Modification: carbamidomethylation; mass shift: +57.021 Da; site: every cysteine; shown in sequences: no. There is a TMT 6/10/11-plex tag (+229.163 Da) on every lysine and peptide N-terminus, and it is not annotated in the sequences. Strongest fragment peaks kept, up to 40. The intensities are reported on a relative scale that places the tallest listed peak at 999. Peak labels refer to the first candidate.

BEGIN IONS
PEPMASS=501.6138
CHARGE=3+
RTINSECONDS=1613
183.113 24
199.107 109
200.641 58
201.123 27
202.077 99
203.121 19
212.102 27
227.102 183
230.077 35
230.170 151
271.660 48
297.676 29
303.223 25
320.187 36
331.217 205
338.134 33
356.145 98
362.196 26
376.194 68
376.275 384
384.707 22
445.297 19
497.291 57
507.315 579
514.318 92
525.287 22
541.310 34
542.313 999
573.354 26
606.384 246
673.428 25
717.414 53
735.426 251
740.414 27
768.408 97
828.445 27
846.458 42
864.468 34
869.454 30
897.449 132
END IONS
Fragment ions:
ion	m/z
internal-PE-CO	199.107
internal-PN	212.102
internal-PE	227.102
tag ion	230.170
a1	303.223
b1	331.217
internal-PEE-H2O	338.134
internal-PEE	356.145
y1	376.275
y2	507.315
a3	514.318
b3-NH3	525.287
b3	542.313
y3	606.384
y4-H2O	717.414
y4	735.426
a5	740.414
b5	768.408
y5-H2O	846.458
y5	864.468
a6	869.454
b6	897.449
Likeliest peptide: TPNPEEVMK
Certainty: almost certain
Monoisotopic mass: 1501.8216 Da | Error: -1.4 ppm | Matched intensity: 85% | Backbone bonds with an ion: 7 of 8 | Order not fixed by the main ion series: P2-N3

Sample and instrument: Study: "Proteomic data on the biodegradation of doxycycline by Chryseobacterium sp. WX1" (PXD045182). This one is from Chryseobacterium sp. P567. Sample details: strain: WX1; material: cells; time: 24 h; medium: doxycycline degradation medium. The sample was digested using trypsin. Acquisition: HCD on Orbitrap Exploris 480.